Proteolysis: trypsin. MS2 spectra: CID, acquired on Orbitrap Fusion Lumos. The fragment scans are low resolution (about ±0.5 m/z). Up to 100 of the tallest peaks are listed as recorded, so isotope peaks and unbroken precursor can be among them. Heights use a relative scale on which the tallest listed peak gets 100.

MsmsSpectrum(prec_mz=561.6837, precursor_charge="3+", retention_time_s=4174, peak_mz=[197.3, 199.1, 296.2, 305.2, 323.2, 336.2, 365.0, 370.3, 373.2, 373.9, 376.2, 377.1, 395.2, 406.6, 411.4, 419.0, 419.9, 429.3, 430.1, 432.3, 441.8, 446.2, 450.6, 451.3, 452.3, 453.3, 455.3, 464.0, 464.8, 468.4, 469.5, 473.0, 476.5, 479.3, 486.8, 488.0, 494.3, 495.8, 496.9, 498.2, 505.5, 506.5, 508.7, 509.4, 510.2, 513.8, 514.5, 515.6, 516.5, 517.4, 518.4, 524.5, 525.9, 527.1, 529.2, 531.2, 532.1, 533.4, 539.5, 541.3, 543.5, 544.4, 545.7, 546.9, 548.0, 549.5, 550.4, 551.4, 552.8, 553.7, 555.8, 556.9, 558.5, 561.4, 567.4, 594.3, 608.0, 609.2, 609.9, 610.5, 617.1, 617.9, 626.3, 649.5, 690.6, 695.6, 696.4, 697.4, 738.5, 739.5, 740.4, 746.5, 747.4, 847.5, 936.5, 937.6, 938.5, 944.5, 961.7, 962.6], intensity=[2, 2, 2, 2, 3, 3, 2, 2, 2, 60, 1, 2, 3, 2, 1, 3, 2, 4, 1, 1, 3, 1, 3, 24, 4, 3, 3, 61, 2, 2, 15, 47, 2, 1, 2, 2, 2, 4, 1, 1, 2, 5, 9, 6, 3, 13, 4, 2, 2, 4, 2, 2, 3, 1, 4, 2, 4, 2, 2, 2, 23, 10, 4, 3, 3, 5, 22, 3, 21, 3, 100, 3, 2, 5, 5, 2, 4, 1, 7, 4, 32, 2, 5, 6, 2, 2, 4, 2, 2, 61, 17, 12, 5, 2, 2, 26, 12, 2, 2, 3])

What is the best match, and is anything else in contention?
(tmtpro)-SYALPTPVVK(tmtpro)
Conf.: firm, 99%

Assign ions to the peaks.
373.9: y4++ | 451.3: y1 | 452.3: y1 13C | 464.0: y6-H2O++ | 469.5: b6++ | 473.0: y6++ | 508.7: b7-H2O++ | 550.4: y2 | 551.4: y2 13C | 555.8: prec-H2O+++ | 617.1: b9++ | 626.3: b3 | 649.5: y3 | 739.5: b4 | 740.4: b4 13C | 746.5: y4 | 747.4: y4 13C | 937.6: b6 | 938.5: b6 13C

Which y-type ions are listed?
y1, y2, y3, y4 and y6.

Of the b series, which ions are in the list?
b3, b4, b6 and b9.

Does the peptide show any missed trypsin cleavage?
None present.